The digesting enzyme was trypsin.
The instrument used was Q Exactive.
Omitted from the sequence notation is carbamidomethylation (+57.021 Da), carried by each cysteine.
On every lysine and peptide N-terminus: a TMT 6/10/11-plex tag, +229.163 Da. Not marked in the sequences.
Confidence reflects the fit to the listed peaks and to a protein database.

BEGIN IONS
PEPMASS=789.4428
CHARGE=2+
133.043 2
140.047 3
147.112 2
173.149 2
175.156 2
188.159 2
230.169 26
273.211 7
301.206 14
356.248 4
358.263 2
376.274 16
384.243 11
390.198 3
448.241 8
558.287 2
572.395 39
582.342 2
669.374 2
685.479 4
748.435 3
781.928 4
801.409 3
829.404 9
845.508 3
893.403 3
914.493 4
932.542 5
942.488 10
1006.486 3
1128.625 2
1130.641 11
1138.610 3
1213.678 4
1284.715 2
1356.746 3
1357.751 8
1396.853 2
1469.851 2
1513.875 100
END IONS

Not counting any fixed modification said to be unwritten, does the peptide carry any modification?
Yes, namely oxidation on M2.

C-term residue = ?
The residue is lysine (K).

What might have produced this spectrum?
* AM(+15.99)PTSCIPVK - secure, 99%

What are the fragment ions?
mz,ion
133.043,imm C(cam)
230.169,cleaved tag
273.211,a1
301.206,b1
358.263,y1-H2O
376.274,y1
384.243,b2-CH4SO
448.241,b2
572.395,y3
582.342,b4-CH4SO
669.374,b5-CH4SO
685.479,y4
829.404,b6-CH4SO
845.508,y5
893.403,b6
932.542,y6
942.488,b7-CH4SO
1006.486,b7
1130.641,y8
1138.610,b9-CH4SO
1213.678,y9-CH4SO

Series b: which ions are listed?
b1, b2, b6 and b7.

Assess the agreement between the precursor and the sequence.
The m/z should be 789.4434 in theory, so the error is -0.8 ppm.

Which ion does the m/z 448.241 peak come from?
m/z: 448.241 | Ion: b2 | Description: the first 2 residues (AM), charge 1+

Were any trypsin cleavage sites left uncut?
No missed sites.